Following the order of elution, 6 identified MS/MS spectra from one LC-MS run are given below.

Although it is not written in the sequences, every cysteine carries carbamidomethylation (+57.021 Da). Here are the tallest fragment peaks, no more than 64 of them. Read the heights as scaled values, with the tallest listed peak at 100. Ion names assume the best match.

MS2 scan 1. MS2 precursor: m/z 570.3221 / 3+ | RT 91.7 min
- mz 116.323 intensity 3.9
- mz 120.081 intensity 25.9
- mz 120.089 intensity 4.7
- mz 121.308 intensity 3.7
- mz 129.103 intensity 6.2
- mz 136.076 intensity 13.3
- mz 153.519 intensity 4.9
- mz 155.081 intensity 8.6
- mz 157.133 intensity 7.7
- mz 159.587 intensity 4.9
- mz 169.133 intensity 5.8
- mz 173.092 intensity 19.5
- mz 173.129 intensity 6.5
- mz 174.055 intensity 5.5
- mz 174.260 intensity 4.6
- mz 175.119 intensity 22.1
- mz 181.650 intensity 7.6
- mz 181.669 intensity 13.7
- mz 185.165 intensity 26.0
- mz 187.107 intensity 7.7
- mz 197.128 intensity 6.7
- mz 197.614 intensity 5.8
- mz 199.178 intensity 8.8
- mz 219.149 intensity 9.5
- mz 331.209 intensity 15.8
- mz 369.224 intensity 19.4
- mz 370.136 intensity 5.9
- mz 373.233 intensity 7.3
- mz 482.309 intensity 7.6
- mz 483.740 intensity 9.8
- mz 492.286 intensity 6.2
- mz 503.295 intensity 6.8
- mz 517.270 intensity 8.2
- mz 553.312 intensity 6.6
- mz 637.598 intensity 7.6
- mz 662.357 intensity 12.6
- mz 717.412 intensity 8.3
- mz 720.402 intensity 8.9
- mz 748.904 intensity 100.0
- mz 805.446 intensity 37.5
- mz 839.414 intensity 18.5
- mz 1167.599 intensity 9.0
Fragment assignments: y1 +R 175.119, y3 +GV 331.209, y5 +AD 517.270, y13 2+ 748.904, y14 2+ +L 805.446, a2 185.165
Suggested sequence: VLGWRPQIELADGVR, very likely
Precursor mass error: +1.4 ppm
Species: Mycobacterium tuberculosis

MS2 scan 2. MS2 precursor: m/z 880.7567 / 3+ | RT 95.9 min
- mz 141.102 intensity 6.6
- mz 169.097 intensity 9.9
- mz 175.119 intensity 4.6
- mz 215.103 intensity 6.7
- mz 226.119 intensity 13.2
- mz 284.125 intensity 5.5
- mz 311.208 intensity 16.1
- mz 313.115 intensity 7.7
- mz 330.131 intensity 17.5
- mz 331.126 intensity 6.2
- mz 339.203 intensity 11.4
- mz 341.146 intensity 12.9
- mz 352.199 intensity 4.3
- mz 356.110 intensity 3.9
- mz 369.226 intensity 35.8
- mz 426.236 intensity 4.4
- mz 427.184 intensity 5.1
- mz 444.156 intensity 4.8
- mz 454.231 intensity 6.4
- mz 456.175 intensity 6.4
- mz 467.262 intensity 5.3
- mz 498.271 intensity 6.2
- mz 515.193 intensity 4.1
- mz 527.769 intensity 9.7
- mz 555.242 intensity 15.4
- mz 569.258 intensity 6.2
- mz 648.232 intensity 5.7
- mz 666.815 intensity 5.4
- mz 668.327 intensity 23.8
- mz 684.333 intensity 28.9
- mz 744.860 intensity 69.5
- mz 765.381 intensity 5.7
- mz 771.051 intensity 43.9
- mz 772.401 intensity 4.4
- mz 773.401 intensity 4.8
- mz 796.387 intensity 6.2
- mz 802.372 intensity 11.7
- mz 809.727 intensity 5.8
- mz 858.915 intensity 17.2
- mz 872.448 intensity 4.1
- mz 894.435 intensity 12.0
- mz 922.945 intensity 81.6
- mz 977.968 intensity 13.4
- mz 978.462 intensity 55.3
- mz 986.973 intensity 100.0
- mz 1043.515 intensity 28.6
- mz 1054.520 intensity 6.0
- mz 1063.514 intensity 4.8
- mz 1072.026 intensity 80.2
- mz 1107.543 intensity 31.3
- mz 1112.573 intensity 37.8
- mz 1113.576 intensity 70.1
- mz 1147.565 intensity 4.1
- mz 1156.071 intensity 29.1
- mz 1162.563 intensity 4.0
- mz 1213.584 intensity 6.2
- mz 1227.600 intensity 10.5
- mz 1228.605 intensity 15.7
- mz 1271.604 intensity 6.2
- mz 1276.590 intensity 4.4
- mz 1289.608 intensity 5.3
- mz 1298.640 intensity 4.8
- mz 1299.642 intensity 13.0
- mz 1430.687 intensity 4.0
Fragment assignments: y1 +R 175.119, y3 +PP 369.226, y4 +E 498.271, y6 +GE 684.333, y9 2+ +RVD 527.769, y11 2+ +YD 666.815, y13 2+ +GV 744.860, y14 2+ +D 802.372, y15 2+ +L 858.915, y16 2+ +A 894.435, y17 2+ +G 922.945, y18 2+ +Q 986.973, y19 2+ +I 1043.515, y20 2+ +G 1072.026, y21 2+ +A 1107.543, y22 2+ +P 1156.071, y22 3+ 771.051, y23 2+ +D 1213.584, b2 +VD 215.103, b3 +D 330.131, b4 +P 427.184, b6 +AG 555.242, b7 +I 668.327, b8 +Q 796.387, y3-NH3 352.199, y18-H2O 2+ 977.968, y18-NH3 2+ 978.462, y20-NH3 2+ 1063.514, y22-NH3 2+ 1147.565, int PA-CO 141.102, int PA 169.097, int PAG 226.119, int DPA 284.125, int PAGI 339.203, int DPAG 341.146, int PAGIQ 467.262
Suggested sequence: VDDPAGIQGALDGVYDRVDGEEPPR, near certain
Precursor mass error: +0.7 ppm
Species: Mycobacterium tuberculosis

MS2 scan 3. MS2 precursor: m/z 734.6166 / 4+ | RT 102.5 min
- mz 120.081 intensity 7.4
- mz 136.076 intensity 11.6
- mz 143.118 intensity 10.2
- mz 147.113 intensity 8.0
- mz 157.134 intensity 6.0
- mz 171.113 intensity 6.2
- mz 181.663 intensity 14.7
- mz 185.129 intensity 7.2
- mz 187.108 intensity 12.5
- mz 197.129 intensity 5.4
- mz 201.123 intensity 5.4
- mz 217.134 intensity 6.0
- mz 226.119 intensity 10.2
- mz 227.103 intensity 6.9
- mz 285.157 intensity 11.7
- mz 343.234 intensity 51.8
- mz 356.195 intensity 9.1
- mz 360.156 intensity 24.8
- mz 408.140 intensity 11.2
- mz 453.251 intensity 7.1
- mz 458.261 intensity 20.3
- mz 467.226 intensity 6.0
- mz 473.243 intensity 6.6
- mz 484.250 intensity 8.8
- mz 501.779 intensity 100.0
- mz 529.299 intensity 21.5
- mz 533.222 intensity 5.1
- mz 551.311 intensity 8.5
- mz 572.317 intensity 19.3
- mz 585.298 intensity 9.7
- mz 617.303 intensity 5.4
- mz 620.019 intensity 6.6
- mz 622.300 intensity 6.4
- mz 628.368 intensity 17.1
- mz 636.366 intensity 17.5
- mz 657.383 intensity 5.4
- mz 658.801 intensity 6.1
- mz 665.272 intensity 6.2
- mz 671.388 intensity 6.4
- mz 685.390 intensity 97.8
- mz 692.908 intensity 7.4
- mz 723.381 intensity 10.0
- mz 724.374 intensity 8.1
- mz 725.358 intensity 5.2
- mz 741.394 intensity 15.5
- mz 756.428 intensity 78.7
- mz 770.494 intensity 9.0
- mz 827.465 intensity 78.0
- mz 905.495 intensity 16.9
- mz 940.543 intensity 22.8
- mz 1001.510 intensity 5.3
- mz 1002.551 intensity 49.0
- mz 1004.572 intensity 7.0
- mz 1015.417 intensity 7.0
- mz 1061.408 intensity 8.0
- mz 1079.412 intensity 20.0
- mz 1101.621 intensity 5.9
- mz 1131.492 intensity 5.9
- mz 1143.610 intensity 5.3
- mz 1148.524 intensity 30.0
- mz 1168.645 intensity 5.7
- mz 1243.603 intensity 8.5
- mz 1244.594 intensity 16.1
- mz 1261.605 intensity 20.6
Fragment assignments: y6 572.317, y7 +V 671.388, y9 +PH 905.495, y9 2+ 453.251, y10 +P 1002.551, y10 2+ 501.779, y11 +V 1101.621, y11 2+ 551.311, y13 2+ +AV 636.366, y14 2+ +L 692.908, b4 533.222, b10 1079.412, b10-CH4SO 1015.417, b10-H2O 1061.408, int PFD 360.156, int PFDL 473.243, F immonium 120.081
Suggested sequence: TM[Oxidation]HFGDGTSEPFDLLAVVPPHVPSAAAR, very likely
Precursor mass error: +1.3 ppm
Species: Mycobacterium tuberculosis

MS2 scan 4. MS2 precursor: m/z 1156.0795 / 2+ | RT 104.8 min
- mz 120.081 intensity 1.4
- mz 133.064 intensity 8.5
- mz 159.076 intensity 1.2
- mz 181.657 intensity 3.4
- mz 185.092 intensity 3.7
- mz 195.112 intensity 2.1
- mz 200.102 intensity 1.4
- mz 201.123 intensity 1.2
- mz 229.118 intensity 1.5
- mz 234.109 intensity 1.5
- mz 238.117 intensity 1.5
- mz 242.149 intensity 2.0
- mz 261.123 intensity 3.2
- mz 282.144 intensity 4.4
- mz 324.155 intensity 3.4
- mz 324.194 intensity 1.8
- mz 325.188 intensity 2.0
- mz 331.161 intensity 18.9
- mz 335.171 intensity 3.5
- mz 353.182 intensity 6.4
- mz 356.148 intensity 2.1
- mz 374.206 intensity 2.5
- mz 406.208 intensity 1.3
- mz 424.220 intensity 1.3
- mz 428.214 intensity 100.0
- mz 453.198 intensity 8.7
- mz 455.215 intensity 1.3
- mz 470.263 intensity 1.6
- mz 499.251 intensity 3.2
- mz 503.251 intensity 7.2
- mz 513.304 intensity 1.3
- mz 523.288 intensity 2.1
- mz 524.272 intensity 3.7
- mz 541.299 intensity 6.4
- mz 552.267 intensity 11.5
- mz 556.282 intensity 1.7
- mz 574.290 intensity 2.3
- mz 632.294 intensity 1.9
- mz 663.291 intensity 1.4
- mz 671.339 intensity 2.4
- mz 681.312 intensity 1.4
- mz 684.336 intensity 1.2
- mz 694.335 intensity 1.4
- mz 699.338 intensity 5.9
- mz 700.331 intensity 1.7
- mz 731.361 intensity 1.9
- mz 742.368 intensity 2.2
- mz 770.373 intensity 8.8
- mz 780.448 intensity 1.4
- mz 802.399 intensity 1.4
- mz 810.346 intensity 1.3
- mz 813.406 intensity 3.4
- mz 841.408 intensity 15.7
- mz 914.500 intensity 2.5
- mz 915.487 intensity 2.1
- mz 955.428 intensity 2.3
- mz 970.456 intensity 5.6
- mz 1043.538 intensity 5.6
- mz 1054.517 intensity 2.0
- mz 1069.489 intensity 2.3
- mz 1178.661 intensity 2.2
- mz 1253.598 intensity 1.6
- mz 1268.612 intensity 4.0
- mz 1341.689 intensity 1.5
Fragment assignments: y3 +SAG 234.109, y4 +P 331.161, y5 +P 428.214, y6 +A 499.251, y13 1268.612, b2 +EV 229.118, b4 +IQ 470.263, b5 +A 541.299, b8 +PYI 914.500, b9 +E 1043.538, b3-H2O 324.194, b5-H2O 523.288, b5-NH3 524.272, a2 201.123, a5 513.304, int SA 159.076, int PS 185.092, int PP 195.112, int QA 200.102, int IQ 242.149, int PY 261.123, int PPS 282.144, int EPP 324.155, int APPS 353.182, int PEE 356.148, int PYI 374.206, int EPPE 453.198, int PEEV 455.215, int PYIE 503.251, int PPEEV 552.267, int PPEEVF 699.338, F immonium 120.081
Suggested sequence: EVIQAPYIEPPEEVFAAPPSAG, very likely
Precursor mass error: +1.1 ppm
Species: Mycobacterium tuberculosis

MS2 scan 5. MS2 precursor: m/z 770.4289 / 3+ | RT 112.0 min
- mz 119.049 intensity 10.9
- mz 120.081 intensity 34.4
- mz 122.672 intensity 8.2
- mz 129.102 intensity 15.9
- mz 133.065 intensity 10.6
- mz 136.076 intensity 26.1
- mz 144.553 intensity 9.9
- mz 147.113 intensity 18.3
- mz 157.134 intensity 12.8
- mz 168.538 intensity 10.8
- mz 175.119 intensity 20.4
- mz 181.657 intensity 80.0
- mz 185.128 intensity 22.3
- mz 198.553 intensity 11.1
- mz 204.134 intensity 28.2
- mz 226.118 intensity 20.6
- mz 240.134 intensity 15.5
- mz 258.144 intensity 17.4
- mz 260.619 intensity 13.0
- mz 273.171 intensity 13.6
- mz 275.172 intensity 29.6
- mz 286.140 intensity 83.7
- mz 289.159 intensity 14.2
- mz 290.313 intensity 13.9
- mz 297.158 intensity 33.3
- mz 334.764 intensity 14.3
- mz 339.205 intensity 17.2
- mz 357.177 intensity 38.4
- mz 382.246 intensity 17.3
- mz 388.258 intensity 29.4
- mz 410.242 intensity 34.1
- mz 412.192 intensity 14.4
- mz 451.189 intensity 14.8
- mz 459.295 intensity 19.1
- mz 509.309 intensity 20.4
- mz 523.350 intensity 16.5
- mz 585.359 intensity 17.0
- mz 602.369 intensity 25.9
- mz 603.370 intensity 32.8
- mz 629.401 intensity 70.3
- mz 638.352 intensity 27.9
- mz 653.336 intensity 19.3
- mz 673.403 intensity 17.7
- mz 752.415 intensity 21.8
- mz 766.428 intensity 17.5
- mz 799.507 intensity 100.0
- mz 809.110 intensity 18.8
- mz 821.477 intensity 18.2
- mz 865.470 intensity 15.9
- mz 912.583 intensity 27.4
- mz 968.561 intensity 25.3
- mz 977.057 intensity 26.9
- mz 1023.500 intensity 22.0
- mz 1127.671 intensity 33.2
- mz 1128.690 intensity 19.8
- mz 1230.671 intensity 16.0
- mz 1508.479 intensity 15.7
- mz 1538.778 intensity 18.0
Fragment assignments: y1 +K 147.113, y2 +G 204.134, y3 +A 275.172, y4 +L 388.258, y5 +A 459.295, y7 +GL 629.401, y9 +GL 799.507, y10 +L 912.583, y13 +GGT 1127.671, y22 2+ 977.057, b3 +GDI 286.140, b4 +A 357.177, b8 653.336, b10 +IV 865.470, y1-H2O 129.102, a3 258.144, int APG 226.118, int APGA 297.158, int IAPG 339.205, int PGAAI 410.242, int PGAAIV 509.309
Suggested sequence: GDIAPGAAIVESTGGTLGLGLALAGK, near certain
Precursor mass error: +0.5 ppm
Species: Mycobacterium tuberculosis

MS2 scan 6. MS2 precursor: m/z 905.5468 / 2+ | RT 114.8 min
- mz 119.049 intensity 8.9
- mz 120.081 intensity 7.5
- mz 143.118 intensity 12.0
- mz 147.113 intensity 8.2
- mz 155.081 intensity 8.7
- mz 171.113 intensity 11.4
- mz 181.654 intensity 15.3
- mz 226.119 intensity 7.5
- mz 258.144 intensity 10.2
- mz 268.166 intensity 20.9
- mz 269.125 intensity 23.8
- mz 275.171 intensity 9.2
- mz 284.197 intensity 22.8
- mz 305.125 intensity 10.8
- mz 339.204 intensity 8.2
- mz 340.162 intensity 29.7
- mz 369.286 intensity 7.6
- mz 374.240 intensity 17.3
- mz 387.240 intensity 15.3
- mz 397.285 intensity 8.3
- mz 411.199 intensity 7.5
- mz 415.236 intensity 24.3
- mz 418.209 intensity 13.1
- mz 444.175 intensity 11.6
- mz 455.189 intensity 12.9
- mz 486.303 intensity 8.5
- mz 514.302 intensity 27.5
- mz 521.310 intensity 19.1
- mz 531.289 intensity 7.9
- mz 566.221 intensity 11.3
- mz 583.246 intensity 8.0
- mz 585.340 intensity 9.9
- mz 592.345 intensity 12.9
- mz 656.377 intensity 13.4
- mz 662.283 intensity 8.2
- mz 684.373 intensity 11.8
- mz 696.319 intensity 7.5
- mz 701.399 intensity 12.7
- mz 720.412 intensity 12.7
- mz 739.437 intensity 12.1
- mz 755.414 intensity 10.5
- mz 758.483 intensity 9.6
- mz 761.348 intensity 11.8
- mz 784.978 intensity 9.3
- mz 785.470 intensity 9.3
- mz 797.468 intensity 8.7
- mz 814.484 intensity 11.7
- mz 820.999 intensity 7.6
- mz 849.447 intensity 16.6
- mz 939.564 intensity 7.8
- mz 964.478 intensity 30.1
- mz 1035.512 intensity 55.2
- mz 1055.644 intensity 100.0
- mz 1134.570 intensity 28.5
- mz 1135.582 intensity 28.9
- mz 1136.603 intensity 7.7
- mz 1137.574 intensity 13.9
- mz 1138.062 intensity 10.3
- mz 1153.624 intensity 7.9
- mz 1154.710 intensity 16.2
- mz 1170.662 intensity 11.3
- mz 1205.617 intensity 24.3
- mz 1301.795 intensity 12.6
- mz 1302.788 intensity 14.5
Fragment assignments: y1 +K 147.113, y8 758.483, y11 +PTV 1055.644, y12 +V 1154.710, y13 +F 1301.795, y16 2+ +PGL 784.978, b2 +AV 171.113, b4 +AP 339.204, b7 +GLF 656.377, a2 143.118, int APG 226.119, int SAV 258.144, int VAP 268.166, int VIA 284.197, int PGLF 415.236, int PGLFV 514.302, F immonium 120.081, y13 isotope 1302.788
Suggested sequence: AVAPGLFVPTVIASAVVAK, very likely
Precursor mass error: +1.5 ppm
Species: Mycobacterium tuberculosis

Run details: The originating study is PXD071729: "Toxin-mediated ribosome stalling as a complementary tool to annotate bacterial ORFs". The sample material stems from Mycobacterium tuberculosis H37Rv. Proteolytic enzyme: trypsin. The peptides were measured on Orbitrap Eclipse.